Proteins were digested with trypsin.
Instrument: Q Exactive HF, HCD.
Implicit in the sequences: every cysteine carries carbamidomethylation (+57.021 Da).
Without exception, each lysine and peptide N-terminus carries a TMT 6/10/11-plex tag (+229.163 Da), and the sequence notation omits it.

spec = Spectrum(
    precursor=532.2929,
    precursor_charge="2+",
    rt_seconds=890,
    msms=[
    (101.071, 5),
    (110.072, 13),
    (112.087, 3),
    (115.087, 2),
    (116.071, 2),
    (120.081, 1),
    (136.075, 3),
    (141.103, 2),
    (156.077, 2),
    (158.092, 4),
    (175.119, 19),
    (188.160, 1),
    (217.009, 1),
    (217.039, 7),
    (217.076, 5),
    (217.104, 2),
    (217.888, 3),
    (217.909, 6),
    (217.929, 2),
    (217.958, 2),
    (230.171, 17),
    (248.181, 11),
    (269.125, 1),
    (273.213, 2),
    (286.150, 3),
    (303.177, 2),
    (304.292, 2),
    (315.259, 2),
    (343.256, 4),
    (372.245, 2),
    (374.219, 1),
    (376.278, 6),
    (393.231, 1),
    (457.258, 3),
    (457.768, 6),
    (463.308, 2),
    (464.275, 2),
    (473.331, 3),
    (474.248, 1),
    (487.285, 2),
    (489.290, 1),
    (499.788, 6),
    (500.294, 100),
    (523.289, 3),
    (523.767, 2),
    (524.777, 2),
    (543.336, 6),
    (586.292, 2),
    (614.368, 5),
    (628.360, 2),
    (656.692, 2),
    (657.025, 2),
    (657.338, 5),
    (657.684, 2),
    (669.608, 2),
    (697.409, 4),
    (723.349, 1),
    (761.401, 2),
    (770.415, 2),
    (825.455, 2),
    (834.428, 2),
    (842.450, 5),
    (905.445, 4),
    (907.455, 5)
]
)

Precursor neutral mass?
1062.571 Da, calculated as (m/z − 1.00728) × 2.

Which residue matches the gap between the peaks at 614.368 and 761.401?
Between the peaks lies a gap of 147.033, matching methionine (M) with oxidation, for which the residue mass is 147.035.

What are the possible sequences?
#1 LAEAM[Oxidation]QR (98%)

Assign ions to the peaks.
immonium Q = 101.07; immonium R-17 = 112.09; y1-17 = 158.09; y1 = 175.12; whole tag = 230.17; y2-17 = 286.15; y2 = 303.18; a1 = 315.26; b1 = 343.26; p-64^2+ = 500.29; p-18^2+ = 523.29; b3 = 543.34; y5-64 = 586.29; b4 = 614.37; b5-64 = 697.41; b5 = 761.40

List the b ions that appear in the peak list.
b1, b3, b4 and b5.

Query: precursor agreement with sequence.
The calculated m/z comes out at 532.2920, for an error of +1.7 ppm.

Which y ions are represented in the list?
y1 and y2.